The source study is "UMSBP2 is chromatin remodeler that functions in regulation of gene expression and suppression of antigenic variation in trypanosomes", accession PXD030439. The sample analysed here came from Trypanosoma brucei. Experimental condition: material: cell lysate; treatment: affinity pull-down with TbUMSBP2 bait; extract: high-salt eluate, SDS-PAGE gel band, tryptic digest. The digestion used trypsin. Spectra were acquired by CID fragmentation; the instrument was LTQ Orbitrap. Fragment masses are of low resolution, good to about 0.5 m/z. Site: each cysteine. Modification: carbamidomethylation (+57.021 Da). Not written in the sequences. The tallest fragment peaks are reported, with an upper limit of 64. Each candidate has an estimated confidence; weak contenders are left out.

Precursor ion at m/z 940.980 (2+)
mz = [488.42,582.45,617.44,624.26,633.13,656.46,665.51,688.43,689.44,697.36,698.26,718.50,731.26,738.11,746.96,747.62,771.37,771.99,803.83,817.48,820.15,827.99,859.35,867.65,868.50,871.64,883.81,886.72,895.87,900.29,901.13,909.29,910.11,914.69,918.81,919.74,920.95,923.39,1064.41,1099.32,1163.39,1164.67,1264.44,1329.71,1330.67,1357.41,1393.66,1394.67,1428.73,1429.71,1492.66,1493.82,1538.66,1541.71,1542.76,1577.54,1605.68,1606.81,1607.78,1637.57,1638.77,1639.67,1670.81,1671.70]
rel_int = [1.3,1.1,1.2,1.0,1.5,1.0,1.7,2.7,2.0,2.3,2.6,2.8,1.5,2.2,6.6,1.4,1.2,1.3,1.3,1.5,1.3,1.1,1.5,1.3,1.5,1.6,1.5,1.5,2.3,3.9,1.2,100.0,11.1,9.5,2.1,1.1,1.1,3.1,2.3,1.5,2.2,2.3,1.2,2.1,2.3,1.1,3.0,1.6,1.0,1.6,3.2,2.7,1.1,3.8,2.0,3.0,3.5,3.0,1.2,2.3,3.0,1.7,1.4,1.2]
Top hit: M(+15.99)RPGTNVYEVTEVIEK (firm)
PTMs: oxidation on M1 | Formula: C81H133N21O28S | Bonds covered: 5 of 15 | Precursor neutral mass: 1879.945 Da
What each peak is: {"y(6)": 718.50, "b(9)": 1064.41, "b(10)": 1163.39, "b(12)": 1393.66, "b(12)++": 697.36, "b(13)": 1492.66, "b(13)++": 746.96, "b(14)": 1605.68, "b(12) iso1": 1394.67, "b(13) iso1": 1493.82, "b(14) iso1": 1606.81}